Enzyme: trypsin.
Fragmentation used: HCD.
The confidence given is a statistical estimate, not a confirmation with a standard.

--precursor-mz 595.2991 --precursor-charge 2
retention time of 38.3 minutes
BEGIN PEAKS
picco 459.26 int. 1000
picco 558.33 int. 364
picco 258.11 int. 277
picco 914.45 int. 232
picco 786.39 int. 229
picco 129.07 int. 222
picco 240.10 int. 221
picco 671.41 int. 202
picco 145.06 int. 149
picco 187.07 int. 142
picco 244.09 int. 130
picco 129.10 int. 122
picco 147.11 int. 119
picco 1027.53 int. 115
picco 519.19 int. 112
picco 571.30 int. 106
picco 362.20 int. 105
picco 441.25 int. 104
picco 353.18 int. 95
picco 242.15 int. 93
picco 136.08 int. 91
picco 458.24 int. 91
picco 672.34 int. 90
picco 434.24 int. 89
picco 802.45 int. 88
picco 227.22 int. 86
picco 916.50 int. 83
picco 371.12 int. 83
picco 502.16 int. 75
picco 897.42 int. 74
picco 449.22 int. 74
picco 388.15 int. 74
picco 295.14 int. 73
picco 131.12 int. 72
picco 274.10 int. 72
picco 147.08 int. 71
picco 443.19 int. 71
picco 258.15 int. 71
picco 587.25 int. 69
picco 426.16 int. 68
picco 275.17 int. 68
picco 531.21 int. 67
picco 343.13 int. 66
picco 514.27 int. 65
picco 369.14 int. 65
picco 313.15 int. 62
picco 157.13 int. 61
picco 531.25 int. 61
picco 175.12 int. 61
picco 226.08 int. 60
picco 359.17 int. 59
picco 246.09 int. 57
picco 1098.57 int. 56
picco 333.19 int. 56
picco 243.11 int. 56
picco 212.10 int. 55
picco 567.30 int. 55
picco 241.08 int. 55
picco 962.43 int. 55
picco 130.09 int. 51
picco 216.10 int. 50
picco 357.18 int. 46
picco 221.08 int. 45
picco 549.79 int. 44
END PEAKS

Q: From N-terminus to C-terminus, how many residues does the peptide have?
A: Residues: 11.

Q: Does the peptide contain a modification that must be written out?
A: No modifications to list.

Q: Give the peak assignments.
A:
147.11 → y1 +K
275.17 → y2 +Q
362.20 → y3 +S
459.26 → y4 +P
558.33 → y5 +V
671.41 → y6 +I
802.45 → y7 +M
916.50 → y8 +N
145.06 → b2 +SG
274.10 → b3 +E
388.15 → b4 +N
519.19 → b5 +M
129.10 → y1-H2O
130.09 → y1-NH3
258.15 → y2-NH3
441.25 → y4-H2O
1027.53 → y9-H2O
514.27 → y9-H2O++
371.12 → b4-NH3
502.16 → b5-NH3
897.42 → b9-H2O
187.07 → int. GE
216.10 → int. SQ
226.08 → int. EN-H2O
244.09 → int. EN
246.09 → int. NM
295.14 → int. PSQ-H2O
313.15 → int. PSQ
359.17 → int. NMI
458.24 → int. NMIV

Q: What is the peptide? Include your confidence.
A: SGENMIVPSQK
Est. probability: 0.99
Alternative assignments: n/a

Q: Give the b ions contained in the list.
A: b2, b3, b4 and b5.

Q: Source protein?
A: Elongation factor 1-alpha (eef1a1l3, Q7ZWA1), residues 222 to 232.